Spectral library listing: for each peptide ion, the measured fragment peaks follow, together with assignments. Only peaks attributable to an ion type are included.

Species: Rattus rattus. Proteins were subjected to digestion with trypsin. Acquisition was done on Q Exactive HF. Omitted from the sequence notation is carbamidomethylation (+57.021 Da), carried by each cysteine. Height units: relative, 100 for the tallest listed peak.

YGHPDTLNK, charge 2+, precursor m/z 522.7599
m/z: 84.081 h: 32 annotation: imm(K-NH3); m/z: 86.097 h: 14 annotation: imm(L/I); m/z: 87.056 h: 7 annotation: imm(N); m/z: 110.072 h: 100 annotation: imm(H)
m/z: 129.102 h: 42 annotation: y1-H2O; m/z: 130.086 h: 11 annotation: y1-NH3; m/z: 136.076 h: 14 annotation: imm(Y); m/z: 147.113 h: 9 annotation: y1
m/z: 167.093 h: 4 annotation: internal-GH-CO; m/z: 195.088 h: 6 annotation: internal-GH; m/z: 213.087 h: 7 annotation: internal-PD; m/z: 221.092 h: 3 annotation: b2
m/z: 235.119 h: 6 annotation: internal-HP; m/z: 244.128 h: 5 annotation: y2-NH3; m/z: 261.156 h: 13 annotation: y2; m/z: 296.124 h: 4 annotation: internal-PDT-H2O
m/z: 314.132 h: 15 annotation: internal-PDT; m/z: 340.141 h: 5 annotation: b3-H2O; m/z: 358.152 h: 18 annotation: b3; m/z: 475.289 h: 6 annotation: y4
m/z: 687.363 h: 14 annotation: y6
Match confidence: near certain, 98%

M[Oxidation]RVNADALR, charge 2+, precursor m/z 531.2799
m/z: 86.097 h: 26 annotation: imm(L/I); m/z: 112.087 h: 7 annotation: imm(R-NH3); m/z: 158.092 h: 9 annotation: y1-NH3; m/z: 175.119 h: 44 annotation: y1
m/z: 240.144 h: 3 annotation: b2-CH4SO; m/z: 359.240 h: 35 annotation: y3; m/z: 449.246 h: 10 annotation: y8-NH3++; m/z: 457.764 h: 7 annotation: y8++
m/z: 499.280 h: 100 annotation: precursor-CH4SO++; m/z: 545.300 h: 6 annotation: y5; m/z: 639.319 h: 25 annotation: b6-CH4SO; m/z: 659.344 h: 12 annotation: y6
m/z: 703.313 h: 5 annotation: b6; m/z: 710.355 h: 12 annotation: b7-CH4SO; m/z: 758.414 h: 15 annotation: y7; m/z: 774.354 h: 4 annotation: b7
Match confidence: near certain, 99%

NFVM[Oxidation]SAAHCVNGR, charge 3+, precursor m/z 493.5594
m/z: 110.072 h: 57 annotation: imm(H); m/z: 112.087 h: 11 annotation: imm(R-NH3); m/z: 120.081 h: 100 annotation: imm(F); m/z: 129.113 h: 4 annotation: imm(R)
m/z: 131.082 h: 5 annotation: internal-SA-CO; m/z: 141.066 h: 6 annotation: internal-SA-H2O; m/z: 157.109 h: 5 annotation: y1-H2O; m/z: 158.092 h: 12 annotation: y1-NH3
m/z: 159.076 h: 14 annotation: internal-SA; m/z: 175.119 h: 27 annotation: y1; m/z: 209.104 h: 8 annotation: internal-AH; m/z: 232.140 h: 8 annotation: y2
m/z: 234.124 h: 51 annotation: a2; m/z: 235.074 h: 7 annotation: internal-M[Oxidation]S; m/z: 245.092 h: 7 annotation: b2-NH3; m/z: 262.120 h: 8 annotation: b2
m/z: 298.098 h: 6 annotation: internal-HC; m/z: 346.184 h: 13 annotation: y3; m/z: 371.675 h: 33 annotation: y6++; m/z: 407.189 h: 7 annotation: y7++
m/z: 442.711 h: 11 annotation: y8++; m/z: 445.253 h: 23 annotation: y4; m/z: 486.227 h: 13 annotation: y9++; m/z: 527.743 h: 15 annotation: y10-CH4SO++
m/z: 559.741 h: 6 annotation: y10++; m/z: 588.257 h: 9 annotation: y5-NH3; m/z: 605.281 h: 55 annotation: y5; m/z: 742.341 h: 29 annotation: y6
m/z: 813.368 h: 11 annotation: y7; m/z: 884.418 h: 9 annotation: y8; m/z: 971.435 h: 18 annotation: y9
Match confidence: near certain, 99%

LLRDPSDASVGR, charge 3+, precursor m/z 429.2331
m/z: 112.087 h: 16 annotation: imm(R-NH3); m/z: 129.102 h: 23 annotation: internal-VG-CO; m/z: 157.097 h: 6 annotation: internal-VG; m/z: 157.109 h: 6 annotation: y1-H2O
m/z: 158.093 h: 25 annotation: y1-NH3; m/z: 159.077 h: 23 annotation: internal-AS; m/z: 159.112 h: 26 annotation: internal-SV-CO; m/z: 175.119 h: 52 annotation: y1
m/z: 185.092 h: 7 annotation: internal-PS; m/z: 187.108 h: 13 annotation: internal-SV; m/z: 199.180 h: 31 annotation: a2; m/z: 215.114 h: 40 annotation: y2-NH3
m/z: 227.175 h: 8 annotation: b2; m/z: 232.140 h: 56 annotation: y2; m/z: 249.655 h: 26 annotation: b4++; m/z: 270.192 h: 6 annotation: internal-LR
m/z: 272.136 h: 14 annotation: internal-RD; m/z: 274.104 h: 7 annotation: internal-SDA; m/z: 298.180 h: 8 annotation: b5++; m/z: 300.121 h: 5 annotation: internal-DPS
m/z: 314.182 h: 11 annotation: y3-NH3; m/z: 331.208 h: 47 annotation: y3; m/z: 383.276 h: 10 annotation: b3; m/z: 385.219 h: 32 annotation: internal-LRD
m/z: 418.240 h: 100 annotation: y4; m/z: 471.265 h: 7 annotation: y5-H2O; m/z: 489.278 h: 74 annotation: y5; m/z: 498.304 h: 39 annotation: b4
m/z: 530.260 h: 15 annotation: y10++; m/z: 586.801 h: 19 annotation: y11++; m/z: 604.302 h: 36 annotation: y6; m/z: 664.371 h: 8 annotation: b6-H2O
m/z: 682.384 h: 6 annotation: b6; m/z: 788.381 h: 20 annotation: y8; m/z: 797.414 h: 46 annotation: b7
Match confidence: near certain, 99%